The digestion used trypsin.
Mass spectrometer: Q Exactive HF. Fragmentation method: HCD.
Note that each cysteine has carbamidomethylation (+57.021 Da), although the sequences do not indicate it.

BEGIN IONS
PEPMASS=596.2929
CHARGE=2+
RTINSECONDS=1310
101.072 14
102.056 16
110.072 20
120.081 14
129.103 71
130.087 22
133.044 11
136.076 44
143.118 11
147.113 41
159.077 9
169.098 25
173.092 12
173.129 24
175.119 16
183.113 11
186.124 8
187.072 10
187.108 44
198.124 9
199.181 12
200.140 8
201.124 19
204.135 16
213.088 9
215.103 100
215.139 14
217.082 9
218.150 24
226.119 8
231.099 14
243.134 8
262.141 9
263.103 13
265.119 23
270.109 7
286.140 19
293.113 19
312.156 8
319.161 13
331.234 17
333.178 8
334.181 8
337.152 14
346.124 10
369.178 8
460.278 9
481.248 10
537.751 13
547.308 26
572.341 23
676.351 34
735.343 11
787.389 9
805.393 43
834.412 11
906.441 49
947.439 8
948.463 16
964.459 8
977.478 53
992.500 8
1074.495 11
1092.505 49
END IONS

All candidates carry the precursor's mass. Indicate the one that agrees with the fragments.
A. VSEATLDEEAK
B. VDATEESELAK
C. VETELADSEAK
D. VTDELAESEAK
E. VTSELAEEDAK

Choose B, VDATEESELAK. Matching b and y ions: 5 for A, 12 for B, 3 for C, 4 for D and 5 for E.

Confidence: confident, 99%
Annotation:
mz,ion
147.113,y1+
218.150,y2+
331.234,y3+
460.278,y4+
547.308,y5+
676.351,y6+
805.393,y7+
906.441,y8+
977.478,y9+
1092.505,y10+
215.103,b2+
286.140,b3+
129.103,y1-H2O+
130.087,y1-NH3+
200.140,y2-H2O+
201.124,y2-NH3+
787.389,y7-H2O+
1074.495,y10-H2O+
537.751,y10-H2O++
369.178,b4-H2O+
187.108,a2+
159.077,internal DA-CO
173.092,internal AT
187.072,internal DA
213.088,internal TE-H2O
215.139,internal EL-CO
217.082,internal ES
231.099,internal TE
243.134,internal EL
346.124,internal EES
102.056,imm. E